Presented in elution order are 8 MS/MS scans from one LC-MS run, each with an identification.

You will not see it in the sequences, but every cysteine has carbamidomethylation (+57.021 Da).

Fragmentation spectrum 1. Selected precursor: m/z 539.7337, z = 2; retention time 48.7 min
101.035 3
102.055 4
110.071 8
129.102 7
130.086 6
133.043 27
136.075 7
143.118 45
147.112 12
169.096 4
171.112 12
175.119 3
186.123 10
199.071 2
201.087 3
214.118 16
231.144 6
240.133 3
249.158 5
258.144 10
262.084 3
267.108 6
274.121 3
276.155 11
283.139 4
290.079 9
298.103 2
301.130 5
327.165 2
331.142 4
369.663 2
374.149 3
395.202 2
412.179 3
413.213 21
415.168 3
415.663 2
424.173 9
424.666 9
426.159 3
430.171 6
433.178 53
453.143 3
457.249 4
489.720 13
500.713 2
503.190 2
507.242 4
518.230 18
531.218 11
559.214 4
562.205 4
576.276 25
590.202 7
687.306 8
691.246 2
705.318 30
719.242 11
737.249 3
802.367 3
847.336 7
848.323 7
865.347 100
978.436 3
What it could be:
- (+43.01)-GICEYHEK: 99%
Mass error: -1.9 ppm
Intensity explained: 75%
Annotation: 147.11 (y1); 276.16 (y2); 413.21 (y3); 576.28 (y4); 705.32 (y5); 865.35 (y6); 433.18 (y6²⁺); 978.44 (y7); 489.72 (y7²⁺); 101.04 (b1); 214.12 (b2); 374.15 (b3); 503.19 (b4); 129.10 (y1-H2O); 130.09 (y1-NH3); 258.14 (y2-H2O); 395.20 (y3-H2O); 687.31 (y5-H2O); 847.34 (y6-H2O); 848.32 (y6-NH3); 424.17 (y6-H2O²⁺); 424.67 (y6-NH3²⁺); 186.12 (a2); 531.22 (precursor-NH3²⁺); 262.08 (internal CE-CO); 267.11 (internal HE); 274.12 (internal IC); 290.08 (internal CE); 301.13 (internal YH); 430.17 (internal EYH); 453.14 (internal CEY); 559.21 (internal EYHE); 590.20 (internal CEYH); 102.06 (imm(E)); 110.07 (imm(H)); 133.04 (imm(C(cam))); 136.08 (imm(Y))

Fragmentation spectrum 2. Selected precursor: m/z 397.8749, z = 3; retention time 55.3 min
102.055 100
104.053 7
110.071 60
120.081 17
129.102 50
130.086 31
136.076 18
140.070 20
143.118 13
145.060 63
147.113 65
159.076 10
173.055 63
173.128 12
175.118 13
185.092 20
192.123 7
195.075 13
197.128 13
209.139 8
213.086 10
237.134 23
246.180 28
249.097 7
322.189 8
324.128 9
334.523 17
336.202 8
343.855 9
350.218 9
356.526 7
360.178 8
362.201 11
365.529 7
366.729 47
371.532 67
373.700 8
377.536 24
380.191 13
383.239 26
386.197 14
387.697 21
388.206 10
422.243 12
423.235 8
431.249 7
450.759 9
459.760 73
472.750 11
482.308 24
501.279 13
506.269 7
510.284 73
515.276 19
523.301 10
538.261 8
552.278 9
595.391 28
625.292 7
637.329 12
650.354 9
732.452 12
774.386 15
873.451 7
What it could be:
- (+43.01)-ETGEHLVHVK: 99%
Mass error: -1.3 ppm
Intensity explained: 64%
Annotation: 147.11 (y1); 246.18 (y2); 383.24 (y3); 192.12 (y3²⁺); 482.31 (y4); 595.39 (y5); 732.45 (y6); 366.73 (y6²⁺); 431.25 (y7²⁺); 459.76 (y8²⁺); 510.28 (y9²⁺); 173.06 (b1); 129.10 (y1-H2O); 130.09 (y1-NH3); 422.24 (y7-H2O²⁺); 450.76 (y8-H2O²⁺); 501.28 (y9-H2O²⁺); 145.06 (a1); 159.08 (internal TG); 209.14 (internal VH-CO); 237.13 (internal VH); 324.13 (internal GEH); 336.20 (internal VHV); 350.22 (internal HLV); 380.19 (internal EHL); 102.06 (imm(E)); 110.07 (imm(H))

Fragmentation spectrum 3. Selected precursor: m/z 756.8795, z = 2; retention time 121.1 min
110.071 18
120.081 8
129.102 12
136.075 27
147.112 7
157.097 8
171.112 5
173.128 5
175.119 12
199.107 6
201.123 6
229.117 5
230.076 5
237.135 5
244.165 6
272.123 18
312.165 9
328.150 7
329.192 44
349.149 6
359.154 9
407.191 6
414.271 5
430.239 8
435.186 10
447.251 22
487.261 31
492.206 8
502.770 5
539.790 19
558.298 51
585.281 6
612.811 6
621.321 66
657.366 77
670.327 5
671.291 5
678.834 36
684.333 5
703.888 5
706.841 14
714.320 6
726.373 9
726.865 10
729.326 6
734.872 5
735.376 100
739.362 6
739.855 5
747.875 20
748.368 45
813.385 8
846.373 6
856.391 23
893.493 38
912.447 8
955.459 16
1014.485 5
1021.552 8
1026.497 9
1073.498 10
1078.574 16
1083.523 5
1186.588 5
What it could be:
- (+43.01)-LDYGQHVVAGTPGR: 99%
Mass error: -2.4 ppm
Intensity explained: 71%
Annotation: 175.12 (y1); 329.19 (y3); 430.24 (y4); 487.26 (y5); 558.30 (y6); 657.37 (y7); 893.49 (y9); 447.25 (y9²⁺); 1021.55 (y10); 1078.57 (y11); 539.79 (y11²⁺); 621.32 (y12²⁺); 678.83 (y13²⁺); 157.10 (b1); 272.12 (b2); 435.19 (b3); 492.21 (b4); 856.39 (b7); 955.46 (b8); 1026.50 (b9); 1083.52 (b10); 312.17 (y3-NH3); 502.77 (y10-NH3²⁺); 612.81 (y12-NH3²⁺); 670.33 (y13-NH3²⁺); 129.10 (a1); 407.19 (a3); 747.88 (precursor-H2O²⁺); 748.37 (precursor-NH3²⁺); 171.11 (internal VA); 199.11 (internal TP); 237.14 (internal HV); 349.15 (internal YGQ); 110.07 (imm(H)); 136.08 (imm(Y))

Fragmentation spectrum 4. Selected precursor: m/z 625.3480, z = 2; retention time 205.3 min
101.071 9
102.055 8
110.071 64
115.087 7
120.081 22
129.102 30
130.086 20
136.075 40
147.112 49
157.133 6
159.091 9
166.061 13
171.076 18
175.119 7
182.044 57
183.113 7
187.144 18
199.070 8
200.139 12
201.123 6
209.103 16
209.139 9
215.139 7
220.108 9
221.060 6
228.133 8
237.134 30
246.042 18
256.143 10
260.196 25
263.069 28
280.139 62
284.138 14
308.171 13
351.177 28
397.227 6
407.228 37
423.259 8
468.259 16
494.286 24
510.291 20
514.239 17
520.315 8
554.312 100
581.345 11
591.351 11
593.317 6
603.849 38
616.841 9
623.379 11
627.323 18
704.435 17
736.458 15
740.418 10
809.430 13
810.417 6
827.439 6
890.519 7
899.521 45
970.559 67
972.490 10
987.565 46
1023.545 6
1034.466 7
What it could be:
- (+43.01)-VHAYIISYLK: 99%
Mass error: -4.2 ppm
Intensity explained: 54%
Annotation: 147.11 (y1); 260.20 (y2); 423.26 (y3); 510.29 (y4); 623.38 (y5); 736.46 (y6); 899.52 (y7); 970.56 (y8); 554.31 (y9²⁺); 280.14 (b2); 351.18 (b3); 514.24 (b4); 627.32 (b5); 827.44 (b7); 129.10 (y1-H2O); 130.09 (y1-NH3); 809.43 (b7-H2O); 972.49 (b8-H2O); 115.09 (a1); 616.84 (precursor-NH3²⁺); 183.11 (internal IS-H2O); 201.12 (internal IS); 209.10 (internal HA); 110.07 (imm(H)); 136.08 (imm(Y))

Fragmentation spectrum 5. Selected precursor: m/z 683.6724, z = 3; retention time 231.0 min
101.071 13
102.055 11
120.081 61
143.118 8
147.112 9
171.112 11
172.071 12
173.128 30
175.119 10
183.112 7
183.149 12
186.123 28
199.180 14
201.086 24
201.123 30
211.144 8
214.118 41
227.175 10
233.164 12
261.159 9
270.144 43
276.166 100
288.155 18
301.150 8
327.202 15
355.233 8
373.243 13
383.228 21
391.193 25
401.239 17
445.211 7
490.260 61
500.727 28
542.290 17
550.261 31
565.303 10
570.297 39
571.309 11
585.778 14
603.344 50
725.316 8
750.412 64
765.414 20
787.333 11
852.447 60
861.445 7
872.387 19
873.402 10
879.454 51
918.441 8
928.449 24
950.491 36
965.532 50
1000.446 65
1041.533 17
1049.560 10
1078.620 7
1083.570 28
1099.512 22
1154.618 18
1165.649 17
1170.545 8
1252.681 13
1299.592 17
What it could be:
- (+43.01)-GLSEGHTFQVAEFIVDTR: 99%
Mass error: -0.5 ppm
Intensity explained: 62%
Annotation: 175.12 (y1); 276.17 (y2); 391.19 (y3); 490.26 (y4); 603.34 (y5); 750.41 (y6); 879.45 (y7); 950.49 (y8); 1049.56 (y9); 918.44 (y16²⁺); 214.12 (b2); 301.15 (b3); 725.32 (b7); 872.39 (b8); 1000.45 (b9); 500.73 (b9²⁺); 1099.51 (b10); 550.26 (b10²⁺); 1170.55 (b11); 585.78 (b11²⁺); 1299.59 (b12); 861.45 (y7-H2O); 186.12 (a2); 143.12 (internal VA-CO); 171.11 (internal VA); 173.13 (internal LS-CO); 183.11 (internal LS-H2O); 201.09 (internal AE); 201.12 (internal LS); 233.16 (internal FI-CO); 261.16 (internal FI); 101.07 (imm(Q)); 102.06 (imm(E)); 120.08 (imm(F))

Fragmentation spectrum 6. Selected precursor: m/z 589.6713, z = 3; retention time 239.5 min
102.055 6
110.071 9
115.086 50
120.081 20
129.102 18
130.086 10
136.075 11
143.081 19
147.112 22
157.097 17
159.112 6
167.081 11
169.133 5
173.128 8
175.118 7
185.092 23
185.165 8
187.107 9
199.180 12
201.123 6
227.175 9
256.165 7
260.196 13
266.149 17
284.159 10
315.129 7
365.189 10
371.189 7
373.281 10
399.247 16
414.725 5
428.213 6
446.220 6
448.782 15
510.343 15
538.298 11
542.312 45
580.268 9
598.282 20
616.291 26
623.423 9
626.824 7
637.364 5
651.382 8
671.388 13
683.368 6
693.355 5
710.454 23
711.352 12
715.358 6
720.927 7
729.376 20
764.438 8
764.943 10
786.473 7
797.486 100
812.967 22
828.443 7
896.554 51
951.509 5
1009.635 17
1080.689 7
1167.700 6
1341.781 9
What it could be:
- (+43.01)-VPSVSSSALVSSLHLLK: 99%
Mass error: -1.0 ppm
Intensity explained: 72%
Annotation: 147.11 (y1); 260.20 (y2); 373.28 (y3); 510.34 (y4); 623.42 (y5); 710.45 (y6); 797.49 (y7); 399.25 (y7²⁺); 896.55 (y8); 448.78 (y8²⁺); 1009.64 (y9); 1167.70 (y11); 1341.78 (y13); 671.39 (y13²⁺); 720.93 (y14²⁺); 764.44 (y15²⁺); 812.97 (y16²⁺); 542.31 (y16³⁺); 143.08 (b1); 129.10 (y1-H2O); 130.09 (y1-NH3); 115.09 (a1); 157.10 (internal PS-CO); 159.11 (internal SV-CO); 167.08 (internal PS-H2O); 173.13 (internal SL-CO); 185.09 (internal PS); 187.11 (internal SV); 199.18 (internal LL-CO); 201.12 (internal SL); 227.18 (internal LL); 266.15 (internal PSV-H2O); 284.16 (internal PSV); 371.19 (internal PSVS); 110.07 (imm(H)); 764.94 (y15²⁺ 13C)

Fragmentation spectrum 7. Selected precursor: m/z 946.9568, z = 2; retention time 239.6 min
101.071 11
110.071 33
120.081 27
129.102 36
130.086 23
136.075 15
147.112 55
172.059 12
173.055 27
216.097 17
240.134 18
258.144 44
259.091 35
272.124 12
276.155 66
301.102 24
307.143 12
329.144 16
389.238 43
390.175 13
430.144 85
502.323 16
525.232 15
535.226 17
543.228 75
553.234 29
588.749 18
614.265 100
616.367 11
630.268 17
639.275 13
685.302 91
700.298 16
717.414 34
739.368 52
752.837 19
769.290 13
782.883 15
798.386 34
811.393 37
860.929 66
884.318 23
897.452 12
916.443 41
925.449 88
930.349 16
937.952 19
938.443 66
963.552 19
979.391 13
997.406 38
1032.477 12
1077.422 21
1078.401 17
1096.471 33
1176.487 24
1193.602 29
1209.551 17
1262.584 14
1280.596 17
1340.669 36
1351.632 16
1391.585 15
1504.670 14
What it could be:
- (+43.01)-EVGSHFDDFVTNLIEK: 99%
Mass error: +2.0 ppm
Intensity explained: 53%
Annotation: 147.11 (y1); 276.16 (y2); 389.24 (y3); 502.32 (y4); 616.37 (y5); 717.41 (y6); 963.55 (y8); 1193.60 (y10); 1340.67 (y11); 739.37 (y12²⁺); 782.88 (y13²⁺); 811.39 (y14²⁺); 860.93 (y15²⁺); 173.06 (b1); 272.12 (b2); 329.14 (b3); 553.23 (b5); 700.30 (b6); 930.35 (b8); 1077.42 (b9); 1176.49 (b10); 588.75 (b10²⁺); 639.28 (b11²⁺); 1391.59 (b12); 1504.67 (b13); 752.84 (b13²⁺); 129.10 (y1-H2O); 130.09 (y1-NH3); 258.14 (y2-H2O); 535.23 (b5-H2O); 630.27 (b11-H2O²⁺); 937.95 (precursor-H2O²⁺); 938.44 (precursor-NH3²⁺); 216.10 (internal TN); 110.07 (imm(H)); 120.08 (imm(F))

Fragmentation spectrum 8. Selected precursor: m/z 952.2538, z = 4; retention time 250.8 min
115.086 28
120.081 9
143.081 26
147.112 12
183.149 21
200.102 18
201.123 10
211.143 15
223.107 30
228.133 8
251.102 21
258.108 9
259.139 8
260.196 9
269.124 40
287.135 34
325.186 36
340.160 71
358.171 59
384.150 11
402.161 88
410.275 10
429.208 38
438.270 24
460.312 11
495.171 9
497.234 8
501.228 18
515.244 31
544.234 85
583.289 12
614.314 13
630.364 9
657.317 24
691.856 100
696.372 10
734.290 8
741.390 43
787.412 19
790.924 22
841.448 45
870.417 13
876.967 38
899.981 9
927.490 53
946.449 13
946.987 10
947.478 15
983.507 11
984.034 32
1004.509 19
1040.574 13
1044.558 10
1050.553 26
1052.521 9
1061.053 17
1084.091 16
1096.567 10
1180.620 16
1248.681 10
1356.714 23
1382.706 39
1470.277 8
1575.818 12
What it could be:
- (+43.01)-VGSAADIPINISETDLSLLTATVVPPSGREEPCLLK: 99%
Mass error: +1.1 ppm
Intensity explained: 68%
Annotation: 147.11 (y1); 260.20 (y2); 630.36 (y5); 1382.71 (y12); 691.86 (y12²⁺); 741.39 (y13²⁺); 790.92 (y14²⁺); 841.45 (y15²⁺); 876.97 (y16²⁺); 927.49 (y17²⁺); 984.03 (y18²⁺); 1040.57 (y19²⁺); 1084.09 (y20²⁺); 1356.71 (y25²⁺); 1470.28 (y27²⁺); 1050.55 (y29³⁺); 143.08 (b1); 200.10 (b2); 287.14 (b3); 358.17 (b4); 429.21 (b5); 544.23 (b6); 657.32 (b7); 269.12 (b3-H2O); 340.16 (b4-H2O); 115.09 (a1); 259.14 (a3); 183.15 (internal IP-CO); 201.12 (internal IS); 211.14 (internal IP); 228.13 (internal IN); 258.11 (internal AAD); 325.19 (internal PIN); 438.27 (internal IPIN)

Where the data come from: Taxonomy: Homo sapiens. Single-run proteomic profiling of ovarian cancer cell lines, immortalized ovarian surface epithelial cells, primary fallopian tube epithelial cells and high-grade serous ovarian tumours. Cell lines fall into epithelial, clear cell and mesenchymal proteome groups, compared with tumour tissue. Sample conditions: material: cell line; strain: 59M. Digestion protease: trypsin. Ions fragmented via HCD.